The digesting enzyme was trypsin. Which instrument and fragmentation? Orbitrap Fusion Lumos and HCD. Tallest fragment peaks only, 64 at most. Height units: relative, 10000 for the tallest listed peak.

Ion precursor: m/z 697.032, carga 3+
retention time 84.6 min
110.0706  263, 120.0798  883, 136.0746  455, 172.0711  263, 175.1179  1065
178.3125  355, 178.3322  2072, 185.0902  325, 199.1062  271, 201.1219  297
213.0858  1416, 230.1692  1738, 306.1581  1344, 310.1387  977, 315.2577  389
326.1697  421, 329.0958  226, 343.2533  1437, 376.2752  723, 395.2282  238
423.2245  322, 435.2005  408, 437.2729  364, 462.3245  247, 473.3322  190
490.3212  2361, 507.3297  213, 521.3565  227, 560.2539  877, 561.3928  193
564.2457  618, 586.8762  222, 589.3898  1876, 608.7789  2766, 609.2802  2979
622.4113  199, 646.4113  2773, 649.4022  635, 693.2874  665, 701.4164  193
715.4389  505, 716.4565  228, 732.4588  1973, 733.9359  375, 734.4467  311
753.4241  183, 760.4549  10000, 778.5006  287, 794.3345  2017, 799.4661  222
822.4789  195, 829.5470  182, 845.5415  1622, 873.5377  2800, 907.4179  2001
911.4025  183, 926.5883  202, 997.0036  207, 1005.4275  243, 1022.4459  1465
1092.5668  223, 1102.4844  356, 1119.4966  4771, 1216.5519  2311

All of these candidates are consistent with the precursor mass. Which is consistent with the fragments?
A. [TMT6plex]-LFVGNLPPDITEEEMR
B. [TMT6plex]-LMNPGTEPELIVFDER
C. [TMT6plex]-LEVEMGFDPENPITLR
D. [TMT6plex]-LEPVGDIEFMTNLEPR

Option A, [TMT6plex]-LFVGNLPPDITEEEMR. For the b and y ions, the match counts are 18 for A, 2 for B, 2 for C and 2 for D.

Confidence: very strong
Peak assignments: 175.1179 = y1+, 306.1581 = y2+, 435.2005 = y3+, 564.2457 = y4+, 693.2874 = y5+, 794.3345 = y6+, 907.4179 = y7+, 1022.4459 = y8+, 1119.4966 = y9+, 560.2539 = y9++, 1216.5519 = y10+, 608.7789 = y10++, 343.2533 = b1+, 490.3212 = b2+, 589.3898 = b3+, 646.4113 = b4+, 760.4549 = b5+, 873.5377 = b6+, 1005.4275 = y8-NH3+, 315.2577 = a1+, 462.3245 = a2+, 561.3928 = a3+, 732.4588 = a5+, 845.5415 = a6+, 172.0711 = internal GN, 185.0902 = internal PD-CO, 213.0858 = internal PD, 310.1387 = internal PPD, 326.1697 = internal PDI, 423.2245 = internal LPPD, 120.0798 = F immonium, 230.1692 = cleaved tag, 609.2802 = y10++ iso1